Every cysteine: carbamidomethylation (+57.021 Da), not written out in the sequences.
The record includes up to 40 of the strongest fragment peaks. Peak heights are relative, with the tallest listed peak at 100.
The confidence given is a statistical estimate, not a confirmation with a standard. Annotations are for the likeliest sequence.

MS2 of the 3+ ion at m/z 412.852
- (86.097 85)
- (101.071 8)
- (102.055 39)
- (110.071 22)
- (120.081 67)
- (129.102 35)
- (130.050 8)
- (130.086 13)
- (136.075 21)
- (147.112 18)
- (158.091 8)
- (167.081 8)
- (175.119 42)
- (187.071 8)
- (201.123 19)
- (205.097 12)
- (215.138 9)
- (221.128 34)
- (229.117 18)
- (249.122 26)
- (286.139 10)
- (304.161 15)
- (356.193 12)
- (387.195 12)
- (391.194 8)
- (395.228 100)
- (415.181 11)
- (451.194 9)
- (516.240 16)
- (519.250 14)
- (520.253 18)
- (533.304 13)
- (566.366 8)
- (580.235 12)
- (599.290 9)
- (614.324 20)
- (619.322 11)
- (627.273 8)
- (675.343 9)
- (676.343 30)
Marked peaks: {"y1": 175.12, "y2": 304.16, "y3": 451.19, "y4": 580.24, "b2": 229.12, "b3": 286.14, "b4": 415.18, "y1-NH3": 158.09, "y3-CH4SO": 387.20, "y4-CH4SO": 516.24, "a2": 201.12, "Imm-L/I": 86.10, "Imm-E": 102.06}
Putative IDs:
- VEGELEEM(+15.99)ER | 99%
Bond coverage: 7 of 9
From protein: Myosin-10 (Myh10, Q61879)
Residues: 871-880
Taxon: Mus musculus
Measured neutral mass: 1235.534 Da
Order taken from the database: V1-E2, L5-E6

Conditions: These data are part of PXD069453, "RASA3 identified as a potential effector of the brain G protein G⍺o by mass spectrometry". Taxonomy: Mus musculus. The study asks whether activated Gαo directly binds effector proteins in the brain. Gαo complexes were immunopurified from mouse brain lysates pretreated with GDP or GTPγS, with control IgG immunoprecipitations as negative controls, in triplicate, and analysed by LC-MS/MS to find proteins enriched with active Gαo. The sample: material: whole brain lysate immunoprecipitate; treatment: anti-Gαo IP, GTPγS; dose: 100 µM nucleotide; extract: gel plug in-gel tryptic digest. Protein digestion was performed with trypsin. Which instrument and fragmentation? Q Exactive Plus and HCD.